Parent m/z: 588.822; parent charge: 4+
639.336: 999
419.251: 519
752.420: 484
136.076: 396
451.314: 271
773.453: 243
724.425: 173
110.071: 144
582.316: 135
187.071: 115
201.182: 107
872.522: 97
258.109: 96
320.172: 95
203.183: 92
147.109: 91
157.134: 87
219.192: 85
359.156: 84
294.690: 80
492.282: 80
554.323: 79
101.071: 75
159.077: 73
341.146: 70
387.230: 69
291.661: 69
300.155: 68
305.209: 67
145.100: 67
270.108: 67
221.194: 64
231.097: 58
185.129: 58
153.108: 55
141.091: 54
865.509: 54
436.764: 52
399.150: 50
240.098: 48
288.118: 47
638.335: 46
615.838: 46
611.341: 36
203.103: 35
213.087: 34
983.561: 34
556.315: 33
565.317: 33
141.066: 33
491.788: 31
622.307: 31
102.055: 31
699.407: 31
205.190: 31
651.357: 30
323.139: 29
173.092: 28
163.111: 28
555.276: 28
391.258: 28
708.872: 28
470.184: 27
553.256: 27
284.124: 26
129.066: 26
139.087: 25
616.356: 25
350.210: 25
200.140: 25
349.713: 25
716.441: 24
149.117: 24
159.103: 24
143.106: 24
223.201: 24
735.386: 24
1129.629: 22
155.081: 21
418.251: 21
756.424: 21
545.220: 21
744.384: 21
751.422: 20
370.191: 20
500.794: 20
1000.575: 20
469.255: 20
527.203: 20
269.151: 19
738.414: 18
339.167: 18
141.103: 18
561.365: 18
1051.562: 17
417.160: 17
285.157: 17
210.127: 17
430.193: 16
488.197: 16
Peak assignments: y1 +K[+304.2054] 451.31 | y2++ +H 294.69 | y3 +Q 716.44 | y4 +G 773.45 | y4++ 387.23 | y5 +V 872.52 | y5++ 436.76 | y6 +Q 1000.58 | y6++ 500.79 | y7 +E 1129.63 | y7++ 565.32 | y8++ +T 615.84 | y9++ +A 651.36 | y10++ +D 708.87 | y11++ +A 744.38 | b1 +[+304.2054]-N 419.25 | b2 +Y 582.32 | b3 +G 639.34 | b4 +I 752.42 | b5 +L 865.51 | b7 +AD 1051.56 | y3-NH3 699.41 | y3-NH3++ 350.21 | y4-NH3 756.42 | y6-NH3 983.56 | y6-NH3++ 492.28 | y7-H2O++ 556.32 | b3-NH3 622.31 | b4-NH3 735.39 | a1 391.26 | a2 554.32 | a3 611.34 | a4 724.43 | internal-AT-H2O 155.08 | internal-LA-CO 157.13 | internal-AD-CO 159.08 | internal-AT 173.09 | internal-LA 185.13 | internal-AD 187.07 | internal-TE-CO 203.10 | internal-TE-H2O 213.09 | internal-TE 231.10 | internal-EQ-H2O 240.10 | internal-EQ 258.11 | internal-DAT-H2O 270.11 | internal-QVG 285.16 | internal-DAT 288.12 | internal-LAD 300.16 | internal-TEQ-H2O 341.15 | internal-TEQ 359.16 | internal-DATE 417.16 | internal-ATEQ 430.19 | imm. Q 101.07 | imm. E 102.06 | imm. H 110.07 | imm. Y 136.08 | tag ion 305.21
Sequence: [+304.2054]-NYGILADATEQVGQHK[+304.2054] (0.99)
Modified residues: an iTRAQ 8-plex tag on the N-terminus and an iTRAQ 8-plex tag on K16; Chemical formula: C89[13C]14H166N28[15N]2O32; Intensity explained: 78%; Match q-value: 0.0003; Source protein: Apoptosis inhibitor 5 (API5, A0A452EQ87); Position in protein: 10-25; Residues whose order the peaks leave open: none

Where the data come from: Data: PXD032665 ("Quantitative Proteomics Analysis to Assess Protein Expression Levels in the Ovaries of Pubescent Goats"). This one is from Capra hircus. Recorded for this sample: strain: Anhui white goat; material: ovary; itraq mix: prepubertal and pubertal ovaries. Proteolysis: trypsin. Instrument used: Q Exactive HF.